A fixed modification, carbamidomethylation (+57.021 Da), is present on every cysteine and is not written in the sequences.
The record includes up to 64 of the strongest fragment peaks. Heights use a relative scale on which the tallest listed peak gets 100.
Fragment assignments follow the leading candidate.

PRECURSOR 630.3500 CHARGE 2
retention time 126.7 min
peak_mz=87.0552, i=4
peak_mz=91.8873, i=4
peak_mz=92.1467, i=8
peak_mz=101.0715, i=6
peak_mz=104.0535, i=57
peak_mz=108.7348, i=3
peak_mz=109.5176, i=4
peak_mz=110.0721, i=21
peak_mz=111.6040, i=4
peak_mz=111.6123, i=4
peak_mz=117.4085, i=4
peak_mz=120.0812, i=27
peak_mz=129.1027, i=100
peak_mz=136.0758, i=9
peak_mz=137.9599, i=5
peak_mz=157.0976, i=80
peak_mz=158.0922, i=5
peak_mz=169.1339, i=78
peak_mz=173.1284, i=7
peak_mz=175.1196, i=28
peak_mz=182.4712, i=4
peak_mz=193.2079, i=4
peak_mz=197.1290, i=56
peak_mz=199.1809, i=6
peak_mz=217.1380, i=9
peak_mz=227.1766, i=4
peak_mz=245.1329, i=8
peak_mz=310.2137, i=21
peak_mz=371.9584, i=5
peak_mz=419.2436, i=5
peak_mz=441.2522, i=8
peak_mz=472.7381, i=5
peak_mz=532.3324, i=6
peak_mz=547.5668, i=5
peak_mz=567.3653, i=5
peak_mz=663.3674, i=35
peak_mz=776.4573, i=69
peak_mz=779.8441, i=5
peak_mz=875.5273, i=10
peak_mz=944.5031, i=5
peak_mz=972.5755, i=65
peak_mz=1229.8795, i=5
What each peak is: 129.10 a(1) | 157.10 b(1) | 169.13 PV-CO internal | 776.46 y(6) | 972.58 y(8) | 104.05 imm M | 197.13 PV internal | 663.37 y(5) | 175.12 y(1) | 310.21 PVI internal | 875.53 y(7) | 217.14 IM-CO internal | 441.25 MPVI internal | 245.13 IM internal | 199.18 II-CO internal | 532.33 y(4) | 158.09 y(1)-NH3 | 419.24 y(3) | 227.18 II internal
Proposed peptide: [Carbamyl]-LMPVIMIIMR (good, 90%)
Modified residues: carbamylation on the N-terminus
Formula: C56H102N14O12S3
Monoisotopic mass: 1258.6964 Da
Share of listed intensity explained: 81%
Species: Homo sapiens
Order not fixed by the main ion series: I8-M9

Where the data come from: Organism of origin: Homo sapiens. Experimental condition: method: shotgun proteomics, Q Exactive. Peptides were generated by digestion with trypsin. The peptide ions were fragmented by HCD.